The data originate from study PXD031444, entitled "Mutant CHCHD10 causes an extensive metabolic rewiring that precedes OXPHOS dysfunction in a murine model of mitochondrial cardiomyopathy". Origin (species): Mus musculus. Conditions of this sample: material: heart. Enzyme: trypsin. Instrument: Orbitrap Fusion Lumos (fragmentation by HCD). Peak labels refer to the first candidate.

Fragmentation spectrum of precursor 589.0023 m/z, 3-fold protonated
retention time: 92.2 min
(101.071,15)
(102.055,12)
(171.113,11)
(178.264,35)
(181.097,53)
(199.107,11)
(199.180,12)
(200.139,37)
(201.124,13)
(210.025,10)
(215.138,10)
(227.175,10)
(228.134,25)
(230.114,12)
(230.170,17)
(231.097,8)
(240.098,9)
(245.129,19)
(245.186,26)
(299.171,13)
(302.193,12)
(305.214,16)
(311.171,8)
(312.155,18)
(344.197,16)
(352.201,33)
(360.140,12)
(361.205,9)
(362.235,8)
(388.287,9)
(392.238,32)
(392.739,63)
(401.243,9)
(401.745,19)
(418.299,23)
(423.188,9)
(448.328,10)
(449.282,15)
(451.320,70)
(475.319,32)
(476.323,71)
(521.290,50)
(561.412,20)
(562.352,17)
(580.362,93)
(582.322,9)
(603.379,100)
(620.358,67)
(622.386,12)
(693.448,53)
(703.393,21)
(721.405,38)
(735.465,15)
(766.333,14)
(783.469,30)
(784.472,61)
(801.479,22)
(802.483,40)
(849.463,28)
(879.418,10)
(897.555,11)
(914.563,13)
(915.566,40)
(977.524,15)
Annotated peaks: 451.320 [y1 +K(+304.21)] | 580.362 [y2 +E] | 693.448 [y3 +L] | 228.134 [b2 +NL] | 299.171 [b3 +A] | 562.352 [y2-H2O] | 582.322 [b6-H2O] | 200.139 [a2] | 102.055 [imm E] | 305.214 [cleaved tag]
Candidate sequences:
- NLATTVTEEILEK(+304.21)	80%
Neutral mass: 1763.985 Da